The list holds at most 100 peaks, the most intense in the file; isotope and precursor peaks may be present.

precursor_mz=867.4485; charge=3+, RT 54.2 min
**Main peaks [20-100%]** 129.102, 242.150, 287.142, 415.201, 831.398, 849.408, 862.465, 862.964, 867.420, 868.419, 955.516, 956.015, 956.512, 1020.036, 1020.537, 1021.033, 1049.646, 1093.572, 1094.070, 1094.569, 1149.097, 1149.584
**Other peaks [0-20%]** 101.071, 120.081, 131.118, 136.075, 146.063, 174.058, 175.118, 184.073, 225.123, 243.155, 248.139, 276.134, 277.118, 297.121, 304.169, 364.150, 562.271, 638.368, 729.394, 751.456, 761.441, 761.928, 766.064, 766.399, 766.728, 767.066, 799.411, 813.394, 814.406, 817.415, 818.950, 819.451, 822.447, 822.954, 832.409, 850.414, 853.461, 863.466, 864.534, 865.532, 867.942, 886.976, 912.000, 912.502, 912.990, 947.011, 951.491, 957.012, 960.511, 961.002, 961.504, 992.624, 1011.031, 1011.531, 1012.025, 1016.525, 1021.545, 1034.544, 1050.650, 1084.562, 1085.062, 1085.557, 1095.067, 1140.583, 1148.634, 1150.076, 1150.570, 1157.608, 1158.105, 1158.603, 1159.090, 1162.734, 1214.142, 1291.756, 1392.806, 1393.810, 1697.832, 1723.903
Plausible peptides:
1. (+42.01)-MLQFESVSDETEIGKLLRSKFT (near certain)
Elemental formula: C115H186N28O38S
Calculated monoisotopic mass: 2599.3204 Da
Precursor mass error: +1.3 ppm
Cleavages seen: 17 of 21
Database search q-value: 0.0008
Peak annotations:
y5 638.37
y6 751.46
y7 864.53
y8 992.62
y9 1049.65
y10 1162.73
y11 1291.76
y12 1392.81
y13^2+ 761.44
y14^2+ 818.95
y15 1723.90
y15^2+ 862.47
y16^2+ 912.00
y17^2+ 955.52
y18^2+ 1020.04
y19^2+ 1093.57
y20^2+ 1157.61
y21^2+ 1214.14
b1 174.06
b2 287.14
b3 415.20
b4 562.27
y15-H2O^2+ 853.46
y17-NH3^2+ 947.01
y18-H2O^2+ 1011.03
y19-H2O^2+ 1084.56
y20-NH3^2+ 1149.10
b20-NH3^2+ 1159.09
a1 146.06
int LQ 242.15
int QF-CO 248.14
int QF 276.13
int FE 277.12
int FES 364.15
Q immonium 101.07
F immonium 120.08
int LQ isotope 243.16
y14^2+ isotope 819.45
y15^2+ isotope 862.96
y15^2+ 2nd isotope 863.47
y7 isotope 865.53
y16^2+ isotope 912.50
y17^2+ isotope 956.02
y17^2+ 2nd isotope 956.51
y17^2+ 3rd isotope 957.01
y18-H2O^2+ isotope 1011.53
y18-H2O^2+ 2nd isotope 1012.03
y18^2+ isotope 1020.54
y18^2+ 2nd isotope 1021.03
y9 isotope 1050.65
y19-H2O^2+ isotope 1085.06
y19-H2O^2+ 2nd isotope 1085.56
y19^2+ isotope 1094.07
y19^2+ 2nd isotope 1094.57
y19^2+ 3rd isotope 1095.07
y20^2+ isotope 1158.11
y20^2+ 2nd isotope 1158.60
y12 isotope 1393.81

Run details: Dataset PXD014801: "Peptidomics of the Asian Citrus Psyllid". Taxon: Diaphorina citri. No enzymatic digestion preceded the measurement of these peptides. Acquisition was done on Orbitrap Fusion Lumos.